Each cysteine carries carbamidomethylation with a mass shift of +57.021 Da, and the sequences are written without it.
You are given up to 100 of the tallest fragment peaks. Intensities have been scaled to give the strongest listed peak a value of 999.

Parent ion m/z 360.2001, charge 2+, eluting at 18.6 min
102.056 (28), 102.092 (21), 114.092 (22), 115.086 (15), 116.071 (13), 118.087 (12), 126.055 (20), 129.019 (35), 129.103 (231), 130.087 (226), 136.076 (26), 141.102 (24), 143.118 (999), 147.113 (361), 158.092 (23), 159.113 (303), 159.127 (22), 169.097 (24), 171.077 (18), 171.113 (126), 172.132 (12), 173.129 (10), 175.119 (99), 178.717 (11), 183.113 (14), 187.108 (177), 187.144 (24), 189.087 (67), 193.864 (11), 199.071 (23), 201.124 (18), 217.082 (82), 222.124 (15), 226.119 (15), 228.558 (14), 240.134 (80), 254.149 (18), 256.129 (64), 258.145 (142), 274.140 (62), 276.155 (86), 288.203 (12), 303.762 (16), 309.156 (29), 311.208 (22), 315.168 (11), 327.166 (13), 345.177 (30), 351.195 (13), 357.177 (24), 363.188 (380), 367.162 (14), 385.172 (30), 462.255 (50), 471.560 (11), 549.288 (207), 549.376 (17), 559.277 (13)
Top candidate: GLSVSEK, 95%
Mods: none
Precursor neutral mass: 718.386 Da
Residues the ladder does not order: G1-L2
Fragment ions:
E immonium 102.056
y(1)-H2O+ 129.103
y(1)-NH3+ 130.087
a(2)+ 143.118
y(1)+ 147.113
int. SV-CO 159.113
int. SV-H2O 169.097
b(2)+ 171.113
int. LS-CO 173.129
int. LS-H2O 183.113
int. SV 187.108
int. SE-CO 189.087
int. SE-H2O 199.071
int. LS 201.124
int. SE 217.082
b(3)-H2O+ 240.134
int. SVS-H2O 256.129
b(3)+ 258.145
int. SVS 274.140
y(2)+ 276.155
y(3)-H2O+ 345.177
prec-H2O++ 351.195
y(3)+ 363.188
y(4)+ 462.255
y(5)+ 549.288

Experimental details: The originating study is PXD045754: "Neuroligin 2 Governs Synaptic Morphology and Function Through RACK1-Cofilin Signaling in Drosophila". Sample from Drosophila melanogaster. Peptides were generated by digestion with trypsin. Fragmentation: HCD; instrument: Q Exactive.